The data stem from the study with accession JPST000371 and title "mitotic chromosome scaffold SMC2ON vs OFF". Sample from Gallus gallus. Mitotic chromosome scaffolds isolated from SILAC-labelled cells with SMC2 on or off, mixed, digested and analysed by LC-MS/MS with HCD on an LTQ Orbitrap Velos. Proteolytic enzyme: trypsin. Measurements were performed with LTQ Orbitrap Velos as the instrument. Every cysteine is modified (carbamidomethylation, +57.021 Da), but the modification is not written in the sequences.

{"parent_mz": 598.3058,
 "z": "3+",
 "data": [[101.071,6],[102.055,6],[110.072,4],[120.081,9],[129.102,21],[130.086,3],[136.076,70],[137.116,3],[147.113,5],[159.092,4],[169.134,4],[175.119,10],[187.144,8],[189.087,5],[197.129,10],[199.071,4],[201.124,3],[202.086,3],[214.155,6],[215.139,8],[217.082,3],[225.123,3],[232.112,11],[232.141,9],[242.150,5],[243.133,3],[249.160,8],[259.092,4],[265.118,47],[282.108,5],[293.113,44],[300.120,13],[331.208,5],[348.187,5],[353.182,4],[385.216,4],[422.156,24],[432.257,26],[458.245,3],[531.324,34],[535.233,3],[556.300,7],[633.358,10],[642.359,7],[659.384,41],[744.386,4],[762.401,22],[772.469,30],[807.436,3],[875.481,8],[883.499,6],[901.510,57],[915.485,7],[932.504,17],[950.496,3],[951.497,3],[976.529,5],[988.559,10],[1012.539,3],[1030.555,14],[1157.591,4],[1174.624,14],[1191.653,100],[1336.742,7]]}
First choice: PSDIAASEFIEEMLLK
Estimated probability: 80%
Interpreted peaks:
| m/z | ion |
|---|---|
| 102.06 | imm E |
| 120.08 | imm F |
| 129.10 | y1-H2O |
| 130.09 | y1-NH3 |
| 147.11 | y1 |
| 187.14 | y3++ |
| 282.11 | b3-H2O |
| 300.12 | b3 |
| 633.36 | y5 |
| 744.39 | y6-H2O |
| 762.40 | y6 |
| 875.48 | y7 |